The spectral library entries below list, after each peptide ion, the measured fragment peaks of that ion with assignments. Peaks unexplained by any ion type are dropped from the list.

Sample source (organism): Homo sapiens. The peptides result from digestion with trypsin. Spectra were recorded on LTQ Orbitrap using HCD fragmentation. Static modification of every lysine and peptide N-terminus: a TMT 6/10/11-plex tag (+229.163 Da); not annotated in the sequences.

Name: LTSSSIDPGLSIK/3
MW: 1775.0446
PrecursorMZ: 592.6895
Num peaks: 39
155.08 590 PG internal
173.13 133 SI-CO internal
185.09 74 DP-CO internal
201.12 83 SI internal
213.09 120 DP internal
229.12 61 ID internal
230.17 493 cleaved tag
245.18 33 y2²⁺
258.15 29 GLS internal
268.17 90 PGL internal
270.11 142 DPG internal
315.26 122 a1
343.25 229 b1
355.20 56 PGLS internal
376.28 983 y1
413.27 31 y6-H2O²⁺
422.28 67 y6²⁺
444.30 151 b2
489.36 459 y2
503.34 38 a3
513.32 31 b3-H2O
531.34 194 b3
576.39 999 y3
590.37 92 a4
600.36 135 b4-H2O
618.37 329 b4
677.41 165 a5
687.39 344 b5-H2O
689.48 174 y4
705.40 646 b5
746.50 286 y5
790.49 94 a6
800.48 35 b6-H2O
818.48 106 b6
843.55 261 y6
915.50 60 b7-H2O
933.51 712 b7
1030.57 32 b8
1087.58 111 b9
Posterior probability: 99%

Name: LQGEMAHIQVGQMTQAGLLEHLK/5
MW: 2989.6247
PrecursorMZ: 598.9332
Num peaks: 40
110.07 999 imm H
186.09 55 QG internal
209.10 44 AH internal
223.16 47 HI-CO internal
230.11 67 TQ internal
230.17 306 cleaved tag
242.15 138 IQ internal
249.10 47 EH-H2O internal
251.15 52 HI internal
267.11 56 EH internal
313.71 241 y3²⁺
343.25 111 b1
369.23 38 y4-H2O²⁺
376.28 627 y1
378.23 49 y4²⁺
380.19 42 LEH internal
434.78 75 y5²⁺
471.31 38 b2
489.36 469 y2
498.76 625 b7²⁺
519.83 142 y7²⁺
528.34 44 b3
555.30 262 b8²⁺
555.35 104 y8²⁺
610.37 41 y9-H2O²⁺
610.87 122 y9-NH3²⁺
619.33 528 b9²⁺
626.42 302 y3
657.38 122 b4
668.87 98 b10²⁺
669.37 133 b10²⁺ M+1
669.90 61 y10²⁺
697.38 170 b11²⁺
737.45 53 y4-H2O
755.46 204 y4
761.41 155 b12²⁺
788.42 181 b5
859.45 493 b6
868.54 95 y5
996.52 124 b7
Posterior probability: 99%

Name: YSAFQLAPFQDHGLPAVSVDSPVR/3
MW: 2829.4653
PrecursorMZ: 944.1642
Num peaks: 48
110.07 925 imm H
120.08 546 imm F
136.08 130 imm Y
141.10 78 AP-CO internal
158.09 57 y1-NH3
169.10 102 AP internal
169.13 85 PV-CO internal
175.12 315 y1
195.09 182 HG internal
197.13 74 PV internal
217.13 165 PF-CO internal
230.17 882 cleaved tag
245.13 94 PF internal
253.09 74 DH internal
268.17 67 GLP internal
276.13 109 FQ internal
310.11 85 DHG internal
354.21 119 y3-NH3
365.24 83 a1
371.24 92 y3
373.19 86 PFQ internal
393.23 118 b1
441.25 58 y4-NH3
458.27 903 y4
480.27 139 b2
488.21 190 PFQD internal
551.30 450 b3
573.30 62 y5
625.27 70 PFQDH internal
670.38 82 a4
682.29 133 PFQDHG internal
698.37 453 b4
759.40 140 y7
798.44 144 a5
826.43 916 b5
846.42 102 b13²⁺
911.52 96 a6
929.51 70 y9
939.51 504 b6
982.56 72 a7
1009.54 73 y10-NH3
1010.55 707 b7
1026.56 999 y10
1139.64 121 y11
1196.67 351 y12
1333.72 161 y13
1497.75 88 b11
1820.93 57 y17
Posterior probability: 99%

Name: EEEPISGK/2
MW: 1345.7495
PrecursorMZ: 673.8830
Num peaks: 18
230.17 999 cleaved tag
331.22 103 a1
358.27 144 y1-H2O
359.21 237 b1
376.28 380 y1
433.30 91 y2
460.26 79 a2
488.26 219 b2
520.33 206 y3
589.30 128 a3
617.30 254 b3
664.88 37 parent-H2O²⁺
714.35 101 b4
730.47 304 y5
799.44 61 a5
827.43 81 b5
859.51 48 y6
988.55 49 y7
Posterior probability: 99%